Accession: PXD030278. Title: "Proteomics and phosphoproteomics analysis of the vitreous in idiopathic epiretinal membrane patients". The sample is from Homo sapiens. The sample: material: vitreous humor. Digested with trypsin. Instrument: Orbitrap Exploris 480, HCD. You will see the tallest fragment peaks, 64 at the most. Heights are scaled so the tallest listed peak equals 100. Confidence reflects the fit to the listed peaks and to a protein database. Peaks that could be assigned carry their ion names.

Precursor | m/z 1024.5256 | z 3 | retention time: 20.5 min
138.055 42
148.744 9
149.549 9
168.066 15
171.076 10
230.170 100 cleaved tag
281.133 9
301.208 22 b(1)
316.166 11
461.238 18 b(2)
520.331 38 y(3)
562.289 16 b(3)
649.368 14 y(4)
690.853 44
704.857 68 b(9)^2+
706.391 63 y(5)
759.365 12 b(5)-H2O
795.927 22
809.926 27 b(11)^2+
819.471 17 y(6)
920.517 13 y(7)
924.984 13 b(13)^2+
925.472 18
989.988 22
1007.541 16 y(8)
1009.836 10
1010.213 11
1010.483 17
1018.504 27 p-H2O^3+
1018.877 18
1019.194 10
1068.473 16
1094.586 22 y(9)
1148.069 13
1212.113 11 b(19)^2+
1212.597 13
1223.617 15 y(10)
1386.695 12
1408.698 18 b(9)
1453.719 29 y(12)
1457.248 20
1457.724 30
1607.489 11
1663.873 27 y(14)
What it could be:
1. [TMT6plex]-AC[Carbamidomethyl]TSQGC[Carbamidomethyl]GK[TMT6plex]PITEESSTLGEGSK[TMT6plex]	99%
Modified residues: a TMT 6/10/11-plex tag on the N-terminus, carbamidomethylation on C2, carbamidomethylation on C7, a TMT 6/10/11-plex tag on K9 and a TMT 6/10/11-plex tag on K23
Molecular formula: C118[13C]12H218N31[15N]3O46S2
Calculated mass: 3070.5520 Da
Matched intensity: 60%
Cleavages seen: 13 of 22
Source protein: Neural cell adhesion molecule L1-like protein (CHL1, O00533)
Residues: 995-1017
Protein's organism: Homo sapiens
Stretches of unproven order: S4-K9, P10-I11, T12-E13, G21-K23